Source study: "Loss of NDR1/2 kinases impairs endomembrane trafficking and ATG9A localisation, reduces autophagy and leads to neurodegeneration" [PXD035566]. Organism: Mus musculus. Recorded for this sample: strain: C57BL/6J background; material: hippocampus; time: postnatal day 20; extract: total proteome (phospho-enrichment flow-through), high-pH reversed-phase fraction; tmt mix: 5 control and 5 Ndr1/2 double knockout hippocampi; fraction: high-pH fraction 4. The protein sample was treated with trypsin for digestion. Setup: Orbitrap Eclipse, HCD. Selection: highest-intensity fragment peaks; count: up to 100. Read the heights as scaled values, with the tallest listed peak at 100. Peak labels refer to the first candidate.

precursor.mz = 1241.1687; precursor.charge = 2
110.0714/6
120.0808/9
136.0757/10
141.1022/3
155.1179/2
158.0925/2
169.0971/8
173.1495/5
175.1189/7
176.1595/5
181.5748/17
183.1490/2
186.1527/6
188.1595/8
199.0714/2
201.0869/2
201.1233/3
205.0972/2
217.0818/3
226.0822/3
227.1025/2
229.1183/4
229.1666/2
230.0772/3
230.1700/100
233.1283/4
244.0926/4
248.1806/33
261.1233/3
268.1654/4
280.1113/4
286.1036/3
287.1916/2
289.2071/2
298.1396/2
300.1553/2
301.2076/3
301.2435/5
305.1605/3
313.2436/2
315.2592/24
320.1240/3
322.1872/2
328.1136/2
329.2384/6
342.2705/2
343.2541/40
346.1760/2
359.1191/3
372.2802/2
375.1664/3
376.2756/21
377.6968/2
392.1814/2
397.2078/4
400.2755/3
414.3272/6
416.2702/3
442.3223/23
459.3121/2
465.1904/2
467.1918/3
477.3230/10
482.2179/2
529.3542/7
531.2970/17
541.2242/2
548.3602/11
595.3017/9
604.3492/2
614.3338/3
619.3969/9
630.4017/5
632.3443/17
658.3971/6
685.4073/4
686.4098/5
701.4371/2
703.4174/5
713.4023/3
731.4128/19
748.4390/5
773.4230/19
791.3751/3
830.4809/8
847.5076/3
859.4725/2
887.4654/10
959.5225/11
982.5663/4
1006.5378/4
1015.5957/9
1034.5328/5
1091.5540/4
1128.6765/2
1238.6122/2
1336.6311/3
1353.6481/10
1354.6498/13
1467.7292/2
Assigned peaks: 376.2756 is y1 +K(tmt), 477.3230 is y2 +T, 548.3602 is y3 +A, 619.3969 is y4 +A, 748.4390 is y5 +E, 847.5076 is y6 +V, 1015.5957 is y8 +PA, 1128.6765 is y9 +L, 343.2541 is b1 +(tmt)-L, 442.3223 is b2 +V, 529.3542 is b3 +S, 658.3971 is b4 +Q(deam), 773.4230 is b5 +D, 887.4654 is b6 +N, 1034.5328 is b7 +F, 1091.5540 is b8 +G, 1353.6481 is b10 +FD, 459.3121 is y2-H2O, 731.4128 is y5-NH3, 830.4809 is y6-NH3, 1336.6311 is b10-NH3, 315.2592 is a1, 414.3272 is a2, 630.4017 is a4, 859.4725 is a6, 1006.5378 is a7, 268.1654 is PAV internal, 300.1553 is AVE internal, 320.1240 is GFD internal, 359.1191 is Q(deam)DN internal, 397.2078 is DLPA internal, 467.1918 is FGFD internal, 120.0808 is immonium F, 230.1700 is cleaved tag, 1354.6498 is b10 isotope
Shortlist:
1. (tmt)-LVSQ(deam)DNFGFDLPAVEAATK(tmt): confident
Chemical formula: C107[13C]8H179N23[15N]2O35; Theoretical neutral mass: 2480.3205 Da; Error: +1.0 ppm; Intensity explained: 58%; Cleavages seen: 16 of 18; Protein match: Spectrin beta chain, non-erythrocytic 1 (Sptbn1, Q62261); Organism: Mus musculus; Order taken from the database: F9-D10, P12-A13